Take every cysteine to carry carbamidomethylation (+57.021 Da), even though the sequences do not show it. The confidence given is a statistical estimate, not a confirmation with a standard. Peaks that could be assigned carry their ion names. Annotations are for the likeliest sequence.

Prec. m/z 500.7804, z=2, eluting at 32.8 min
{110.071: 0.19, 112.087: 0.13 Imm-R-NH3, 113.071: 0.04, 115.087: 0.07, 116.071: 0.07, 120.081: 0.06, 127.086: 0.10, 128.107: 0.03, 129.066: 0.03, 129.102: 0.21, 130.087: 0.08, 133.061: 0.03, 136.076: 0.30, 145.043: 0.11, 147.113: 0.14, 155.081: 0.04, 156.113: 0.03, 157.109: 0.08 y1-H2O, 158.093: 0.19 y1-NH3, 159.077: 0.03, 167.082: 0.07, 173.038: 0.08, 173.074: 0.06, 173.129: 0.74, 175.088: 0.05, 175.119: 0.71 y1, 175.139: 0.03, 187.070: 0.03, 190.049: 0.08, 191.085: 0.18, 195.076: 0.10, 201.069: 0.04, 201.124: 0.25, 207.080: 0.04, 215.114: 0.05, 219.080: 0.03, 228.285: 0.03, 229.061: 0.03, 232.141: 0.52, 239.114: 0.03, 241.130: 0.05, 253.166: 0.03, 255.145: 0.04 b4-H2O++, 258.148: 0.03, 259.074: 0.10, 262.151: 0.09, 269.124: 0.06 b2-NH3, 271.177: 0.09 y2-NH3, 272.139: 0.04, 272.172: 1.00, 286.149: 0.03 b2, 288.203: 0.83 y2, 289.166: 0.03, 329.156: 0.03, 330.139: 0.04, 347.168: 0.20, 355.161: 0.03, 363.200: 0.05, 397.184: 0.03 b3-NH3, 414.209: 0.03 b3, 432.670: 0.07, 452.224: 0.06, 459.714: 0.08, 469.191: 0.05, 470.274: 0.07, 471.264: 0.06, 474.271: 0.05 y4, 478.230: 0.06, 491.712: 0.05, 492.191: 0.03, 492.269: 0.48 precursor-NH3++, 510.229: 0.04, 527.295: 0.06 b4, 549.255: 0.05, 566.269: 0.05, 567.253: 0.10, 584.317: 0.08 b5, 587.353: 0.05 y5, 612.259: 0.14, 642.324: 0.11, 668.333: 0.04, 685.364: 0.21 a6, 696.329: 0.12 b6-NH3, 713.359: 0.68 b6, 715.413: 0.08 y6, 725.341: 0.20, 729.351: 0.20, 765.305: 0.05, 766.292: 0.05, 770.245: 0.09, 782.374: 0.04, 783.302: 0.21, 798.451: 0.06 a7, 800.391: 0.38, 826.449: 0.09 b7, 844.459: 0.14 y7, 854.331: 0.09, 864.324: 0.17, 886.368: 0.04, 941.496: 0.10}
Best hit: REQIGEIR
Certainty: 0.99
Chemical formula: C41H73N15O14
Intensity explained: 34%
Backbone bonds with an ion: 7 of 7
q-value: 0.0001
Protein's organism: Bombyx mori
Neutral mass: 999.546 Da
Stretches of unproven order: none

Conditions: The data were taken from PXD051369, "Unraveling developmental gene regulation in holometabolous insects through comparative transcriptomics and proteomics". This sample is of Bombyx mori origin. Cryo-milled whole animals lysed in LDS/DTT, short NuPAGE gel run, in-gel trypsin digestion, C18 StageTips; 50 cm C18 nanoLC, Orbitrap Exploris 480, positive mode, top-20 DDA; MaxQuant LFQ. Experimental condition: material: whole animal; time: egg, freshly laid (white); stage: egg. The protease here was trypsin. Acquisition: HCD on Orbitrap Exploris 480.